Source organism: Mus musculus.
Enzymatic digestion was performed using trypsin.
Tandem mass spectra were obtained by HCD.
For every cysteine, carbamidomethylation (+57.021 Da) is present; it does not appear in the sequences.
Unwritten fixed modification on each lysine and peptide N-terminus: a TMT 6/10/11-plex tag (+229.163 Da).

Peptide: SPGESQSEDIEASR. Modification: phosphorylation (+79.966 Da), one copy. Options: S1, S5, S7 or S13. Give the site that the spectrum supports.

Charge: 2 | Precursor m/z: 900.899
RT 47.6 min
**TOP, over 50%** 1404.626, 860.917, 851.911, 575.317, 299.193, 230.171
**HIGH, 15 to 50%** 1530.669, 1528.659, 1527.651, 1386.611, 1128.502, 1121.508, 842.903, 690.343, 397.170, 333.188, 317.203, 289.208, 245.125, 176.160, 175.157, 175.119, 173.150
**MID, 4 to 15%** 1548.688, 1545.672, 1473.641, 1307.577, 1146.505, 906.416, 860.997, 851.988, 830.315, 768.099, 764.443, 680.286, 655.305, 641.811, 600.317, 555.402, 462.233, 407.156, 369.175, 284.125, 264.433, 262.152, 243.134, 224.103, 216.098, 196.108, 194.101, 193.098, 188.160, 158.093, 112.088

Assigned site S1: S(+79.97)PGESQSEDIEASR. Checked against b1 at 397.170, y10 at 1121.508 and y13 at 1404.626: S1 fits, no fit for S5. Localization to S1 is in line with b1 at 397.170, y10 at 1121.508 and y13 at 1404.626; localization to S7 is not. b1 at 397.170, y5 at 575.317 and y13 at 1404.626 can be matched with the modification on S1, but not with it on S13.

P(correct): 99%
Ions assigned:
y1 175.119
y2 262.152
y3 333.188
y4 462.233
y5 575.317
y6 690.343
y8 906.416
y10 1121.508
y12 1307.577
y13 1404.626
b1 397.170
b4 680.286
y1-NH3 158.093
y2-NH3 245.125
y13-H2O 1386.611
b9-H3PO4 1128.502
a1 369.175
prec-H3PO4 2+ 851.911
internal SQ 216.098
internal IE 243.134
internal PGE 284.125
immonium R-NH3 112.088
intact tag 230.171